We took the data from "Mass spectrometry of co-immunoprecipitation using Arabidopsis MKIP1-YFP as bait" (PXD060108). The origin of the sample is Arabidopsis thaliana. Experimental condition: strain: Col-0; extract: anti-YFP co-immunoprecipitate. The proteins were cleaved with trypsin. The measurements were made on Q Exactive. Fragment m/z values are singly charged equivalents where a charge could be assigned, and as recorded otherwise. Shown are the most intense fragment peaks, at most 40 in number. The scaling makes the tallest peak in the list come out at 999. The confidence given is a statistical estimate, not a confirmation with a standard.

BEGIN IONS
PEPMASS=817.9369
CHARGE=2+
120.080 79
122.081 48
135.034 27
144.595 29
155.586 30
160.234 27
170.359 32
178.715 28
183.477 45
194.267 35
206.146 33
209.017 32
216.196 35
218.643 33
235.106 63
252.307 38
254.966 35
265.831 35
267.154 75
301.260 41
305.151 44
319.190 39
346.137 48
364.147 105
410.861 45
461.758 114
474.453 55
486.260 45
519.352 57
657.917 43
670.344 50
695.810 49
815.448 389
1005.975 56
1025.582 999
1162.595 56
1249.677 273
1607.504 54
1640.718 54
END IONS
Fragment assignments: 815.45 is y7, 1025.58 is y9 +PI, 364.15 is b3 +FES, 346.14 is b3-H2O, 235.11 is int SF, 120.08 is F immonium
Candidate: FESFVPIPDTLLEK
Estimated confidence: 0.60
Close rivals: none found
Precursor neutral mass: 1633.859 Da